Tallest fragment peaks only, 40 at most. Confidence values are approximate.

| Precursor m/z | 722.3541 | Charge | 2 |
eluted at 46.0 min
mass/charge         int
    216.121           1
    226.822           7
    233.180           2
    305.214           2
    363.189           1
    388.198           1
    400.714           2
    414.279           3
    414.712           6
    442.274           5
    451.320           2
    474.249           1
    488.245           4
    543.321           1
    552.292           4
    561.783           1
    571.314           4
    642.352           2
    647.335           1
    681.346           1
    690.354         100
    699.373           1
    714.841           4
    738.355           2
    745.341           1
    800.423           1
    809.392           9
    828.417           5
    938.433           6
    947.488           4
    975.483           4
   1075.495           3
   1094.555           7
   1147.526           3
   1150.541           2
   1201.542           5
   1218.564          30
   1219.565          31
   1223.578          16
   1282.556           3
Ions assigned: 442.274: b1, 571.314: b2, 642.352: b3, 699.373: b4, 828.417: b5, 414.712: b5++, 975.483: b6, 488.245: b6++, 561.783: b7++, 552.292: y4-CH4SO, 738.355: y6-CH4SO, 809.392: y7-CH4SO, 938.433: y8-CH4SO, 414.279: a1, 543.321: a2, 800.423: a5, 947.488: a6, 690.354: prec-CH4SO++, 305.214: cleaved tag
Best candidate: [+304.2071]-HEAGEFFM[+15.9949]R (fairly confident, 85%)
Molecular formula: C58[13C]7H95N15[15N]2O18S | Matched intensity: 57% | Backbone bonds with an ion: 7 of 8 | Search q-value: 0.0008 | Stretches of unproven order: M8-R9

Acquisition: Proteolysis: trypsin. Measured on Orbitrap Fusion Lumos.